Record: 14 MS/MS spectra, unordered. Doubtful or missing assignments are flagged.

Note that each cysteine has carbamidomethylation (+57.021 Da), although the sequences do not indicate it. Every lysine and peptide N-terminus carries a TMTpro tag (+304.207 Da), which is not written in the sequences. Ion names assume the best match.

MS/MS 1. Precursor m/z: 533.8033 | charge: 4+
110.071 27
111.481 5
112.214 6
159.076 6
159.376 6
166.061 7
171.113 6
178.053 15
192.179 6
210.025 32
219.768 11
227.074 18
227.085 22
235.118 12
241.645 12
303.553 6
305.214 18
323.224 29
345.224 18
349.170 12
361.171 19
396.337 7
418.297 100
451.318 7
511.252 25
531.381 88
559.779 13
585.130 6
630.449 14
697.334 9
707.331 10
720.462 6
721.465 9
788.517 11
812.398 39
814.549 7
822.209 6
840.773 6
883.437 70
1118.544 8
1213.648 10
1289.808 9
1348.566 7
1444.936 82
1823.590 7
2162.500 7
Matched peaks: 110.071 -> H immonium, 159.076 -> TG internal, 171.113 -> GL internal, 235.118 -> PH internal, 241.645 -> y4^2, 305.214 -> tag ion, 345.224 -> y3, 418.297 -> b1, 531.381 -> b2, 630.449 -> b3, 788.517 -> b5, 812.398 -> y8, 883.437 -> y9
Proposed sequence: ILVTGLNPHAGESGHLGR
Confidence: 0.90
Modifications: only the fixed ones
Calculated monoisotopic mass: 2131.1823 Da
Error: +0.9 ppm
Precursor neutral mass: 2131.184 Da
Residues the ladder does not order: T4-G5, L6-H9, G11-G14, L16-R18

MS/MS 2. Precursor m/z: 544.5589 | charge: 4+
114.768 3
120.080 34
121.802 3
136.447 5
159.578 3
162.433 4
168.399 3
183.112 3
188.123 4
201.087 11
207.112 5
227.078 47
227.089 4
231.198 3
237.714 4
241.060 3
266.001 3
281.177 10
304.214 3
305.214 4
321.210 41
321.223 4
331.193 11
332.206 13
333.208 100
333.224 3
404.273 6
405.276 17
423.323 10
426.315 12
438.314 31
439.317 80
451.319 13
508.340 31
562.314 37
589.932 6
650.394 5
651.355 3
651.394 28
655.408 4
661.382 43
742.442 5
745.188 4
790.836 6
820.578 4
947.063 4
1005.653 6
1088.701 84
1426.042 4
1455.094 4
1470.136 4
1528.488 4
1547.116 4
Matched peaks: 120.080 -> F immonium, 305.214 -> tag ion, 451.319 -> y1, 508.340 -> y2, 562.314 -> b3, 655.408 -> y3, 661.382 -> b4, 742.442 -> y4
Proposed sequence: DAAVLAEVTGTTSFGK
Confidence: 0.90
Modifications: only the fixed ones
Calculated monoisotopic mass: 2174.2080 Da
Error: -0.7 ppm
Precursor neutral mass: 2174.206 Da
Residues the ladder does not order: D1-A3, L5-T12

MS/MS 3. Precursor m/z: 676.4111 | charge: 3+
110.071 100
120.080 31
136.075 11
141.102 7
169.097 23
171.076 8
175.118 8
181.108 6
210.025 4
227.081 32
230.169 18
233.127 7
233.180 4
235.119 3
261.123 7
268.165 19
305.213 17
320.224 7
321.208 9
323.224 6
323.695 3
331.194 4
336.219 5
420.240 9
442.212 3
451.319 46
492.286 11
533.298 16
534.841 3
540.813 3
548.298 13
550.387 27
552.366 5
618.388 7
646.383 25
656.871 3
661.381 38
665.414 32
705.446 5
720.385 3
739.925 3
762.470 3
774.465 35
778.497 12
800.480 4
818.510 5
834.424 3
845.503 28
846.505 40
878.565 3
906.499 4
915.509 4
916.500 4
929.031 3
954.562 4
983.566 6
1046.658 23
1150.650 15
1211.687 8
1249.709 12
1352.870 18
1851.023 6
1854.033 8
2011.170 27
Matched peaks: 110.071 -> H immonium, 141.102 -> PA-28 internal, 169.097 -> PA internal, 235.119 -> HP internal, 268.165 -> PAV internal, 305.213 -> tag ion, 420.240 -> b1, 451.319 -> y1, 548.298 -> b2, 550.387 -> y2, 661.381 -> b3, 665.414 -> y3, 774.465 -> b4, 778.497 -> y4, 845.503 -> b5, 1150.650 -> b8, 1249.709 -> b9
Proposed sequence: DQLLAHPAVIDVK
Confidence: 0.99
Modifications: only the fixed ones
Calculated monoisotopic mass: 2026.2072 Da
Error: +2.1 ppm
Precursor neutral mass: 2026.211 Da
Residues the ladder does not order: H6-A8

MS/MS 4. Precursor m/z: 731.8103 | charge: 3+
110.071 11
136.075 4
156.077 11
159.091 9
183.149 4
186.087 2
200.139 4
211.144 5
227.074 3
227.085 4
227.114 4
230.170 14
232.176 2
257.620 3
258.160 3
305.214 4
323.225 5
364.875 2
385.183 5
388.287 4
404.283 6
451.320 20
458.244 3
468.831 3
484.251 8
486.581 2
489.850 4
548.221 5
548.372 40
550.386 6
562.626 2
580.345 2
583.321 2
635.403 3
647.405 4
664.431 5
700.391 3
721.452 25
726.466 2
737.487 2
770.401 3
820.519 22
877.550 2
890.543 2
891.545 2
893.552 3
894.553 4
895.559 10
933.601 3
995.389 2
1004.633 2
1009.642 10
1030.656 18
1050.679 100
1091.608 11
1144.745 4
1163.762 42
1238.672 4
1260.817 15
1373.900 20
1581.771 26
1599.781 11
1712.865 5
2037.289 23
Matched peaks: 183.149 -> IP-28 internal, 211.144 -> IP internal, 305.214 -> tag ion, 404.283 -> b1, 451.320 -> y1, 550.386 -> y2, 580.345 -> PIVGNV internal, 647.405 -> y3-17, 664.431 -> y3, 721.452 -> y4, 820.519 -> y5, 933.601 -> y6, 1030.656 -> y7, 1050.679 -> b4, 1163.762 -> b5, 1260.817 -> b6, 1373.900 -> b7
Proposed sequence: VKVDIPIVGNVK
Confidence: 0.99
Modifications: only the fixed ones
Calculated monoisotopic mass: 2192.4078 Da
Error: +0.6 ppm
Precursor neutral mass: 2192.409 Da
Residues the ladder does not order: K2-D4

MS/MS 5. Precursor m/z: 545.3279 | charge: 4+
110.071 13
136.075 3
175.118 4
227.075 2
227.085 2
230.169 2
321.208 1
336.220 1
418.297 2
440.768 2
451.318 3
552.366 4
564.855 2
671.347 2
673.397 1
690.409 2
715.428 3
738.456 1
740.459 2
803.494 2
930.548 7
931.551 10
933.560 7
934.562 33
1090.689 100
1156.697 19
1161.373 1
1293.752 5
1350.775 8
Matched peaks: 110.071 -> H immonium, 136.075 -> Y immonium, 451.318 -> y1, 552.366 -> y2, 715.428 -> y3, 1156.697 -> b8, 1293.752 -> b9, 1350.775 -> b10
Proposed sequence: GRPLLVSEHGIYTK
Confidence: 0.90
Modifications: only the fixed ones
Calculated monoisotopic mass: 2177.2818 Da
Error: +0.3 ppm
Precursor neutral mass: 2177.282 Da
Residues the ladder does not order: G1-E8

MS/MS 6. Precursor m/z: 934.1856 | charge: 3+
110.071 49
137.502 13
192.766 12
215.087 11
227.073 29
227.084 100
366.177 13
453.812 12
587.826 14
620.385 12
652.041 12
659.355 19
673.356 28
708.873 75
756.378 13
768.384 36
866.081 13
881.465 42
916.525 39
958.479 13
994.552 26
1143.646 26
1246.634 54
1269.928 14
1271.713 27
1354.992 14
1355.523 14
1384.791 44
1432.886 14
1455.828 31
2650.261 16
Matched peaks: 110.071 -> H immonium, 366.177 -> IHD internal, 673.356 -> b9^2, 708.873 -> b10^2, 768.384 -> b4, 881.465 -> b5, 916.525 -> y8, 994.552 -> b6, 1143.646 -> y10, 1246.634 -> b8, 1271.713 -> y11, 1384.791 -> y12, 1455.828 -> y13
Proposed sequence: GYDQLIHDVALQNLPVVFALDR
Confidence: 0.90
Modifications: only the fixed ones
Calculated monoisotopic mass: 2799.5244 Da
Error: +3.8 ppm
Precursor neutral mass: 2799.535 Da
Residues the ladder does not order: G1-Q4, H7-D8, N13-L14, P15-R22

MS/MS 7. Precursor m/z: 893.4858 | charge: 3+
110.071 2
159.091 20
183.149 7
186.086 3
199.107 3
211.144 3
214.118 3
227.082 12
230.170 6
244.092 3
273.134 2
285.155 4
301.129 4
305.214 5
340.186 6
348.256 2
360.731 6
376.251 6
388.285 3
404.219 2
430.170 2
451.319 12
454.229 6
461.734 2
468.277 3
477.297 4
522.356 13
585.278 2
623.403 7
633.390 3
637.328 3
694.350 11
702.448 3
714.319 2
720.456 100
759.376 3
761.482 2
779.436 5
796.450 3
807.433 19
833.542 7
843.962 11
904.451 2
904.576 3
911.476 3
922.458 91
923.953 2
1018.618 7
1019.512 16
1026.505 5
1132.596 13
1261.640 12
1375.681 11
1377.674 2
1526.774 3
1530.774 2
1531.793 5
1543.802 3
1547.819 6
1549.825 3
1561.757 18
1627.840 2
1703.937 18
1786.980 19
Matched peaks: 159.091 -> W immonium, 183.149 -> PI-28 internal, 186.086 -> NA internal, 199.107 -> PT internal, 211.144 -> PI internal, 214.118 -> VN internal, 244.092 -> EN internal, 273.134 -> NW-28 internal, 285.155 -> VNA internal, 301.129 -> NW internal, 305.214 -> tag ion, 340.186 -> PIE internal, 348.256 -> a1, 360.731 -> y4^2, 376.251 -> b1, 430.170 -> ENW internal, 451.319 -> y1, 454.229 -> PIEN internal, 477.297 -> b2, 522.356 -> y2, 623.403 -> y3, 637.328 -> b3, 694.350 -> b4, 702.448 -> y4-18, 720.456 -> y4, 779.436 -> a5, 807.433 -> b5, 833.542 -> y5, 904.451 -> b6-18, 904.576 -> y6, 922.458 -> b6, 1018.618 -> y7, 1019.512 -> b7, 1132.596 -> b8, 1261.640 -> b9, 1375.681 -> b10, 1561.757 -> b11
Proposed sequence: ATCGIDPIENWVNALPTAK
Confidence: 0.99
Modifications: only the fixed ones
Calculated monoisotopic mass: 2677.4395 Da
Error: -1.5 ppm
Precursor neutral mass: 2677.436 Da
Residues the ladder does not order: none

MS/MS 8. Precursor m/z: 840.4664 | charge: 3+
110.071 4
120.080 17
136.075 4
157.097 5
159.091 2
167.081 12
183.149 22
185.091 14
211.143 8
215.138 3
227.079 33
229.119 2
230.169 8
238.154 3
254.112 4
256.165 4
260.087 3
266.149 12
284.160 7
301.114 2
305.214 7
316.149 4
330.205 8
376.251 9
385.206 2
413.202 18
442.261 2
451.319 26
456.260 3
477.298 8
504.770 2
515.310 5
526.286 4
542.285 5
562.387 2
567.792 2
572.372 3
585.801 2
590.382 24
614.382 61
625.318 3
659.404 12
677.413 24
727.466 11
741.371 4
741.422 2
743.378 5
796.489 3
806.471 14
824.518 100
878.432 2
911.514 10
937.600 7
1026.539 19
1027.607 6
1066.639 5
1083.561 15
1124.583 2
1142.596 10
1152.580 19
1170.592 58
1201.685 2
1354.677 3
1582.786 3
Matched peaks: 120.080 -> F immonium, 136.075 -> Y immonium, 157.097 -> SP-28 internal, 167.081 -> SP-18 internal, 183.149 -> LP-28 internal, 185.091 -> SP internal, 211.143 -> LP internal, 215.138 -> TL internal, 229.119 -> VE internal, 260.087 -> SDG internal, 266.149 -> PSV-18 internal, 284.160 -> PSV internal, 305.214 -> tag ion, 316.149 -> SVE internal, 376.251 -> b1, 413.202 -> PSVE internal, 451.319 -> y1, 477.298 -> b2, 526.286 -> PSVEL internal, 562.387 -> a3, 572.372 -> b3-18, 590.382 -> b3, 614.382 -> y2, 659.404 -> b4-18, 677.413 -> b4, 727.466 -> y3, 806.471 -> b5-18, 824.518 -> y4, 911.514 -> b6, 937.600 -> y5, 1026.539 -> b7, 1066.639 -> y6, 1083.561 -> b8, 1142.596 -> a9, 1152.580 -> b9-18, 1170.592 -> b9, 1354.677 -> b11, 1582.786 -> b13
Proposed sequence: ATLSFSDGSPSVELPIYK
Confidence: 0.99
Modifications: only the fixed ones
Calculated monoisotopic mass: 2518.3816 Da
Error: -1.7 ppm
Precursor neutral mass: 2518.377 Da
Residues the ladder does not order: F5-S6, P10-S11

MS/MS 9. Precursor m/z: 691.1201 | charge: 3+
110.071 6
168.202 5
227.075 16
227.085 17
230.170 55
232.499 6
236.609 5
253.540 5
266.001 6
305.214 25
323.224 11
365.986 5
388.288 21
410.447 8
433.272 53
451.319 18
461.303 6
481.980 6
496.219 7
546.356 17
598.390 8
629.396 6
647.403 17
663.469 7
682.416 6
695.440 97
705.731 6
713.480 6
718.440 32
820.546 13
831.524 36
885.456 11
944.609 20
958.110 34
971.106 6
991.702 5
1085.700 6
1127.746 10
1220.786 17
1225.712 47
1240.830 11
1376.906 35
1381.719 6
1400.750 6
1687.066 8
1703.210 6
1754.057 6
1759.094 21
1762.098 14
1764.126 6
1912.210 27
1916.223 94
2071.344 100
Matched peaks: 305.214 -> tag ion, 433.272 -> b1, 451.319 -> y1, 546.356 -> b2, 598.390 -> y2, 629.396 -> b3-18, 647.403 -> b3, 695.440 -> y3, 718.440 -> b4, 831.524 -> b5, 944.609 -> b6, 1127.746 -> y4, 1240.830 -> y5, 1376.906 -> b7, 2071.344 -> prec
Proposed sequence: QITAIIKPFK
Confidence: 0.99
Modifications: only the fixed ones
Calculated monoisotopic mass: 2070.3387 Da
Error: -0.1 ppm
Precursor neutral mass: 2070.338 Da
Residues the ladder does not order: none

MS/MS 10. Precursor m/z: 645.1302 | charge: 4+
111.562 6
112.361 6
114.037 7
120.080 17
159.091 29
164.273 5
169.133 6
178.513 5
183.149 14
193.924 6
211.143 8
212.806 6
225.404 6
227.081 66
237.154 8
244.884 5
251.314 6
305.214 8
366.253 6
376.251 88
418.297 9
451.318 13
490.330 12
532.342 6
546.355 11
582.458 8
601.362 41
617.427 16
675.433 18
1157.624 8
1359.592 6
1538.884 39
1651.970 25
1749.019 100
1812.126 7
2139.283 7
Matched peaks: 183.149 -> PI-28 internal, 211.143 -> PI internal, 305.214 -> tag ion, 376.251 -> b1, 601.362 -> b3, 1538.884 -> y13, 1651.970 -> y14, 1749.019 -> y15
Proposed sequence: APQIDPILLRPVDDLELTVR
Confidence: 0.70
Precursor neutral mass: 2576.492 Da

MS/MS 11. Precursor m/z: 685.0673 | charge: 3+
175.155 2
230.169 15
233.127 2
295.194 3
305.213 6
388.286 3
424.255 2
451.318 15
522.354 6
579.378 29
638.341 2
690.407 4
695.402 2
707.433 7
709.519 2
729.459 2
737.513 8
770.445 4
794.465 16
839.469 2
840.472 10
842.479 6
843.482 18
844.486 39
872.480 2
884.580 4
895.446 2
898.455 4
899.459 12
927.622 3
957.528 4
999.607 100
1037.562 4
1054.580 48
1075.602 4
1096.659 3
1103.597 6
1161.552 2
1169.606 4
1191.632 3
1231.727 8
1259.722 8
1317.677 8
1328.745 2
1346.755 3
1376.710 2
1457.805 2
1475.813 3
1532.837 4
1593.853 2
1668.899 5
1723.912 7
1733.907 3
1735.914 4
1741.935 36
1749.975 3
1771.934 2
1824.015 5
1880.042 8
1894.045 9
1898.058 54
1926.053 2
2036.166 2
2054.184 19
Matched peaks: 305.213 -> tag ion, 451.318 -> y1, 522.354 -> y2, 579.378 -> y3, 690.407 -> y4-17, 707.433 -> y4, 709.519 -> a1, 737.513 -> b1, 794.465 -> y5, 884.580 -> b2, 957.528 -> y6, 999.607 -> b3, 1037.562 -> y7-17, 1054.580 -> y7, 1096.659 -> b4, 1169.606 -> y8, 1231.727 -> a5, 1259.722 -> b5, 1328.745 -> b6-18, 1346.755 -> b6
Proposed sequence: KFDPYSQGAK
Confidence: 0.99
Modifications: only the fixed ones
Calculated monoisotopic mass: 2052.1826 Da
Error: -1.2 ppm
Precursor neutral mass: 2052.180 Da
Residues the ladder does not order: none

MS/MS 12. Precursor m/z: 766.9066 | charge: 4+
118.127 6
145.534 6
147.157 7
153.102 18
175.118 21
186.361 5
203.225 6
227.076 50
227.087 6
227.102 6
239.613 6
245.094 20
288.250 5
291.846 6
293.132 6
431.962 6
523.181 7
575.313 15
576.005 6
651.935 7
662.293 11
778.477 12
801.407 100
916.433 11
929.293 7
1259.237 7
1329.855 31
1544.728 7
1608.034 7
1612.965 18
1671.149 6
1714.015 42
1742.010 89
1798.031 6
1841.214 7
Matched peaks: 175.118 -> y1, 227.102 -> PE internal, 245.094 -> PM[+15.9949] internal, 523.181 -> PM[+15.9949]YD internal, 575.313 -> y5, 662.293 -> y11^2, 778.477 -> b11^2, 801.407 -> y7, 916.433 -> y8, 1329.855 -> b9, 1612.965 -> b12, 1714.015 -> a13, 1742.010 -> b13
Proposed sequence: LLGIVRPYLPEGEPM[+15.9949]YDPEALTDR
Confidence: 0.90
Modifications: oxidation on M15
Calculated monoisotopic mass: 3063.5912 Da
Error: +2.0 ppm
Precursor neutral mass: 3063.597 Da
Residues the ladder does not order: L1-L9, P10-E11, P14-Y16, P18-E19, A20-D23

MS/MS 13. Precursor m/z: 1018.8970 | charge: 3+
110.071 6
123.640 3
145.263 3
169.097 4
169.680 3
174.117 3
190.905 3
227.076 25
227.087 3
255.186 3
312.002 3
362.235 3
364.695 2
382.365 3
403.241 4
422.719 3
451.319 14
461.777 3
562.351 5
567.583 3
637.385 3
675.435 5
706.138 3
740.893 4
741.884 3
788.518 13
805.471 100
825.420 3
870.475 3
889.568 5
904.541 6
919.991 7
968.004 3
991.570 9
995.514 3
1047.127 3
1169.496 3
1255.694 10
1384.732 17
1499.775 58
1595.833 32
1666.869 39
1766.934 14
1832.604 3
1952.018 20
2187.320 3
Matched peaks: 110.071 -> H immonium, 169.097 -> PA internal, 362.235 -> b1, 403.241 -> y5^2, 451.319 -> y1, 562.351 -> b3, 637.385 -> y3, 675.435 -> b4, 740.893 -> b12-18^2, 788.518 -> b5, 805.471 -> y5, 825.420 -> b14-17^2, 889.568 -> b6, 904.541 -> y6, 991.570 -> y7, 1255.694 -> b10, 1384.732 -> b11, 1595.833 -> b13, 1666.869 -> b14
Proposed sequence: GVTILTHGGDENPAVANISVPAGEK
Confidence: 0.99
Modifications: only the fixed ones
Calculated monoisotopic mass: 3053.6643 Da
Error: +1.6 ppm
Precursor neutral mass: 3053.669 Da
Residues the ladder does not order: V2-T3, H7-D10, N12-P13, V15-I18, P21-A22, G23-E24

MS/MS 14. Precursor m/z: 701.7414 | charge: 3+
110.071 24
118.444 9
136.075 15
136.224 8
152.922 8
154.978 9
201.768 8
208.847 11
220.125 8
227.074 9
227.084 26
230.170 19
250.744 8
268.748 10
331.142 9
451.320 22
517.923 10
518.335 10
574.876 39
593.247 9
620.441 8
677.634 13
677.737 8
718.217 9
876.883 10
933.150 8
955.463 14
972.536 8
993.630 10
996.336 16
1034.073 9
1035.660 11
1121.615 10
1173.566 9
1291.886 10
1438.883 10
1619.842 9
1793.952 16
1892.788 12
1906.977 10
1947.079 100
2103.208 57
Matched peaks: 136.075 -> Y immonium, 451.320 -> y1, 518.335 -> y6^2, 574.876 -> y7^2, 955.463 -> b6, 1035.660 -> y6, 2103.208 -> prec
Proposed sequence: GVDTYDIPAFLRK
Confidence: 0.90
Modifications: only the fixed ones
Calculated monoisotopic mass: 2102.2021 Da
Error: +0.1 ppm
Precursor neutral mass: 2102.202 Da
Residues the ladder does not order: G1-D6, P8-R12

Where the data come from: The enzyme used for digestion was trypsin. Recorded on Orbitrap Exploris 480. Note that fragments of known charge are reported as if singly charged.